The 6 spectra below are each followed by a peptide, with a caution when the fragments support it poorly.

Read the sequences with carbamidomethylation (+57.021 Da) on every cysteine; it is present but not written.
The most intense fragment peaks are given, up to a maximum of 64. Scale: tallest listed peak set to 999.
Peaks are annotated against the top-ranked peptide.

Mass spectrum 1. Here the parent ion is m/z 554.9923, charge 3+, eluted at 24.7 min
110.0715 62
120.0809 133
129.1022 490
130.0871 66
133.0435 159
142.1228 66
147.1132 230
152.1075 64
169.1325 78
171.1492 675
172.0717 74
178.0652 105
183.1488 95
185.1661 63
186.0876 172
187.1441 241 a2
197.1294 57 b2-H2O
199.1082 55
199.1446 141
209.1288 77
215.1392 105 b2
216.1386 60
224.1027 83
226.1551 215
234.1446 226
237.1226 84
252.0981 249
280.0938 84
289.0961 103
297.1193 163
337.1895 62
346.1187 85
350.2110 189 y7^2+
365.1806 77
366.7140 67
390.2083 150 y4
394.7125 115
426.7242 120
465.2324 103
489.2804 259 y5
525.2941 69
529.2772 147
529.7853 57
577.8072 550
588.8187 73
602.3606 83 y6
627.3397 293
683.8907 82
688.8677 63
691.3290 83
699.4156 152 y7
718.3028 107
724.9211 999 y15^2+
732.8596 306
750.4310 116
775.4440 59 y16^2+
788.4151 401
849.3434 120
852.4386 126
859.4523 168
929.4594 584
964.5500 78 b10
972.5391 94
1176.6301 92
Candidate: LTPVRPAAASPIVSGAR
Posterior probability: 90%
Precursor mass error: -1.6 ppm
Taxon: Homo sapiens
Residues whose order the peaks leave open: P3-S10, S14-R17

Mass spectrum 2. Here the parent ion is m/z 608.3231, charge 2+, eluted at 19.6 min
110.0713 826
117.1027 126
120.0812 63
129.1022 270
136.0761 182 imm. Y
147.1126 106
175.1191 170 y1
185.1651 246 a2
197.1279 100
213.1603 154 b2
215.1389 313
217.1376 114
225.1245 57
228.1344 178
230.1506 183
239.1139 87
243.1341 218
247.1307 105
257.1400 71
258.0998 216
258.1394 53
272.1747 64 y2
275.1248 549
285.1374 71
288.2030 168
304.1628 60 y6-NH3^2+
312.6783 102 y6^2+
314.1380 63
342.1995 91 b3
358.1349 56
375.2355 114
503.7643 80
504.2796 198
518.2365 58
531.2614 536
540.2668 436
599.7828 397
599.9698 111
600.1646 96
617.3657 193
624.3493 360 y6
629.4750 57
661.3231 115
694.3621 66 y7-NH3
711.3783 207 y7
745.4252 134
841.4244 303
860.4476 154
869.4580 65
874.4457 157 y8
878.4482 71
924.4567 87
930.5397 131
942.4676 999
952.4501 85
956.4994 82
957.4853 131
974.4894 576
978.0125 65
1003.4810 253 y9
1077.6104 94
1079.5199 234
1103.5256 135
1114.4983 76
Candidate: IVEYSPPSAPR
Posterior probability: 90%
Precursor mass error: +1.7 ppm
Taxon: Homo sapiens
Residues whose order the peaks leave open: I1-V2, P6-A9

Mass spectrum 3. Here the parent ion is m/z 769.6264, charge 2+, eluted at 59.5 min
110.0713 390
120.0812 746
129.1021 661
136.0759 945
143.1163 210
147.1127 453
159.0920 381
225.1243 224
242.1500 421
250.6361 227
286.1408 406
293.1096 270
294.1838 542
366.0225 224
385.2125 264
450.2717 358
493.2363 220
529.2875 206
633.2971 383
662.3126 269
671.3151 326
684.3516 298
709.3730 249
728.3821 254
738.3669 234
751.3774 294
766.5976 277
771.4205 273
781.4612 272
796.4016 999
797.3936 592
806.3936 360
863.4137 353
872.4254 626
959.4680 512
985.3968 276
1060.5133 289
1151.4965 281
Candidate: no reliable match

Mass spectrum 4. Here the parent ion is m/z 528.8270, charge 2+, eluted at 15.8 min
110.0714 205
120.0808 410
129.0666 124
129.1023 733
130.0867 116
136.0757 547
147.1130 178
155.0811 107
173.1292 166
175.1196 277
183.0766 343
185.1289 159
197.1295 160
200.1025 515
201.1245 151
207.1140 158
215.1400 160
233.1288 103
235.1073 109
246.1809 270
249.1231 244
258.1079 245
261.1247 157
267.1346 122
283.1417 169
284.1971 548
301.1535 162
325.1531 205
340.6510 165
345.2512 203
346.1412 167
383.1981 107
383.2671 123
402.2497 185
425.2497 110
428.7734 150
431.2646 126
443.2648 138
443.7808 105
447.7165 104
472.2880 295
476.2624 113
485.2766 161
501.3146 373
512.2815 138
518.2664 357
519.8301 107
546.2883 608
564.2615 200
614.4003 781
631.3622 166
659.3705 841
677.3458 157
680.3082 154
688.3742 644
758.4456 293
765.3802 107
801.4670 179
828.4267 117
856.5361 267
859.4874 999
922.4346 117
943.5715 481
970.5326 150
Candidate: no reliable match

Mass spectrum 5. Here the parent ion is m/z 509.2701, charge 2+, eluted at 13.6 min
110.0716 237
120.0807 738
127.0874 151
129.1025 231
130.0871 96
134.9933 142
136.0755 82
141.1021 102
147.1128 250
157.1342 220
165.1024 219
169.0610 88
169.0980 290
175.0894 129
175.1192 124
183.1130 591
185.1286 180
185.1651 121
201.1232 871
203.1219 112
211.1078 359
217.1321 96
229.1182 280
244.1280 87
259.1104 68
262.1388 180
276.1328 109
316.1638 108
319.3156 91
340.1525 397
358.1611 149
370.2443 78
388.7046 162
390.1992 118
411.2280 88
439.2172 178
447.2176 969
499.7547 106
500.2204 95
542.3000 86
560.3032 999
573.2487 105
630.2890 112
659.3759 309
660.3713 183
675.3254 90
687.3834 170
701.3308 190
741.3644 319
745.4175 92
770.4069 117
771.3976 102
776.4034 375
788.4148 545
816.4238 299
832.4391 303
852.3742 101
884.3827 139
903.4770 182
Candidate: unknown

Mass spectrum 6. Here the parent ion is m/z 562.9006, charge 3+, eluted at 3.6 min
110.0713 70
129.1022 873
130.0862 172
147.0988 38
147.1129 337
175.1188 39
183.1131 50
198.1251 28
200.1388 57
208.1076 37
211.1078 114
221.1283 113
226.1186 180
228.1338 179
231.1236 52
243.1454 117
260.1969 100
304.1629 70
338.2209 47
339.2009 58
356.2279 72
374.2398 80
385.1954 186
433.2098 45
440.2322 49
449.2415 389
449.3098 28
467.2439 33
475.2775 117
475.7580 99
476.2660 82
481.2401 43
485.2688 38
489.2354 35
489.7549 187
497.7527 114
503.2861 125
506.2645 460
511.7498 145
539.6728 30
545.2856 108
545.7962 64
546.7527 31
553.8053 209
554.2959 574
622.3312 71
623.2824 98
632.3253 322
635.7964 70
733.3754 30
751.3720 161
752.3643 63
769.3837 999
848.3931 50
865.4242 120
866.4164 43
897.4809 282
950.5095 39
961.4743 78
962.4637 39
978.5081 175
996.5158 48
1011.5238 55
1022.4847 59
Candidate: none found

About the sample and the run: The sample derives from Homo sapiens. The study asks how the deubiquitinase JOSD2 promotes non-small cell lung cancer growth, and it identifies LKB1 as a substrate whose kinase activity JOSD2 suppresses. Enzyme used for proteolysis: trypsin. Spectra from Q Exactive Plus, fragmentation method HCD.